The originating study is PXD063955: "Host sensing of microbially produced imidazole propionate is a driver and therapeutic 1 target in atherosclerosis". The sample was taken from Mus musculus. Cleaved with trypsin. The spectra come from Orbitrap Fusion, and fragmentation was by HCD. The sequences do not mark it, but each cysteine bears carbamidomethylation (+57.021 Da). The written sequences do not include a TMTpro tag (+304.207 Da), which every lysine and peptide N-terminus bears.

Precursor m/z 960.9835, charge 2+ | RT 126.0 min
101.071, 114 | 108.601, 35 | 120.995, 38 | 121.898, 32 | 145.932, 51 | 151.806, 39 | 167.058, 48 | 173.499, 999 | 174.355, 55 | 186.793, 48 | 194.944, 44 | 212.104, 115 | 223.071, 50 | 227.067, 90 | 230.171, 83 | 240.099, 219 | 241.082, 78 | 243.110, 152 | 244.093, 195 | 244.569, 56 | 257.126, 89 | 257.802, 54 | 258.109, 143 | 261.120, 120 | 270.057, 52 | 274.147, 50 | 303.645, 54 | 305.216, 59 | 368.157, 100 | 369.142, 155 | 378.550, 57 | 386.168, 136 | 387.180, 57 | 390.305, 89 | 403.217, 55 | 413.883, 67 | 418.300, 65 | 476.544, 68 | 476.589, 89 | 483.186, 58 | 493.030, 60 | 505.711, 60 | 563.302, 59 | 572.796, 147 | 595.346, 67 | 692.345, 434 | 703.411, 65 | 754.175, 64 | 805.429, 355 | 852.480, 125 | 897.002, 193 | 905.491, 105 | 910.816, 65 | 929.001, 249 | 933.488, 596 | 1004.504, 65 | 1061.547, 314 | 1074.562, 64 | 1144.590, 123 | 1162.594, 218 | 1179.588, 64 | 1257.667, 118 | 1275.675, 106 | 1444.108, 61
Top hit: EEELQQTLQQEQN
Estimated probability: 90%
PTMs: only the fixed ones
Formula: C73[13C]7H130N20[15N]2O32
Theoretical neutral mass: 1919.9397 Da
Error: +6.6 ppm
Intensity explained: 42%
Bond coverage: 8 of 12
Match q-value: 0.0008
Source protein: Plectin (Plec, Q9QXS1)
Protein's organism: Mus musculus
Neutral mass: 1919.952 Da
Specificity: one end was not made by the enzyme
Order not fixed by the main ion series: E1-E2, Q9-E11, Q12-N13
Interpreted peaks: 101.071 -> Q immonium | 243.110 -> y2-H2O | 244.093 -> y2-NH3 | 261.120 -> y2 | 305.216 -> intact tag | 368.157 -> int QQE-H2O | 386.168 -> int QQE | 563.302 -> b2 | 692.345 -> b3 | 805.429 -> b4 | 905.491 -> a5 | 933.488 -> b5 | 1061.547 -> b6 | 1144.590 -> b7-H2O | 1162.594 -> b7 | 1257.667 -> b8-H2O | 1275.675 -> b8